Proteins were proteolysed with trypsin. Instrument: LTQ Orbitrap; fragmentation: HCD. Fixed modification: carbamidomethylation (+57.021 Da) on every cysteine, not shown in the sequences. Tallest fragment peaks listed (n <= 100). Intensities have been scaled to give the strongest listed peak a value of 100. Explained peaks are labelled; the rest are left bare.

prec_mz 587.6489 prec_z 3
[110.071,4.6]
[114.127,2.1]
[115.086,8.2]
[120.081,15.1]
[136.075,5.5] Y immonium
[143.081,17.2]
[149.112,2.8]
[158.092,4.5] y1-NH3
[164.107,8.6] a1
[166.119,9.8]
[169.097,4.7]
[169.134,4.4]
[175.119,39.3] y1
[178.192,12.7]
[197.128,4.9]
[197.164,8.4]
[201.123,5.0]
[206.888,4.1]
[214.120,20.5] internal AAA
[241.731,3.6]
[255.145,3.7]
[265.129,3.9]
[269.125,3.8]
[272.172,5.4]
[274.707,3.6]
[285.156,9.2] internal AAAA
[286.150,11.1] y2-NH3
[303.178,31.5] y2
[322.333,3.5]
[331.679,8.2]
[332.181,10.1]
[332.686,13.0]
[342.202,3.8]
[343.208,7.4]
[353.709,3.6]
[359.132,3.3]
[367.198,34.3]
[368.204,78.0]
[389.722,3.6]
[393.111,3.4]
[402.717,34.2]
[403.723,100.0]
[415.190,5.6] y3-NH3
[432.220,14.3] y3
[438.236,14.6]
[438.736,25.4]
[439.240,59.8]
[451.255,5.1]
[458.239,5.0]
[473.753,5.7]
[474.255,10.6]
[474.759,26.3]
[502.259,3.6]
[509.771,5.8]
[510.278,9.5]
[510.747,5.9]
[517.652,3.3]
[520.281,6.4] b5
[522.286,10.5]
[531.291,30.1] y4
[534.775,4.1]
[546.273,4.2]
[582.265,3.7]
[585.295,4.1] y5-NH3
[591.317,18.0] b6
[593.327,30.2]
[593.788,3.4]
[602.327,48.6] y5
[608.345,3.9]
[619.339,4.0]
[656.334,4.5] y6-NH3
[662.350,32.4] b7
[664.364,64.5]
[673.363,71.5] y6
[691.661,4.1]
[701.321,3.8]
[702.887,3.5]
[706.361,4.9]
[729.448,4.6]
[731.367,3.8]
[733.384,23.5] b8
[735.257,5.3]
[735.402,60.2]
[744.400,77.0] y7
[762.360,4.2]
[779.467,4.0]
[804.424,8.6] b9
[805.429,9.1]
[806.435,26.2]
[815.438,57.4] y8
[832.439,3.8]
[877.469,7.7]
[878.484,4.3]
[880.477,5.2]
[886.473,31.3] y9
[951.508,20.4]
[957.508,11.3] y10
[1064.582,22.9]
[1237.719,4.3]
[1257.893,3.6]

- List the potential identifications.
  (+28.03)-YGLSAAAAAAAAAAAVEQR
Estimated confidence: 0.90

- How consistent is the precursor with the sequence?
  Against the calculated m/z of 587.6478, the error is +1.8 ppm.

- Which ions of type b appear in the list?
  b5, b6, b7, b8 and b9.

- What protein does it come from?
  Probable E3 ubiquitin-protein ligase IRF2BPL (Irf2bpl, Q8K3X4), residues 130 to 148.

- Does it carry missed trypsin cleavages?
  None present.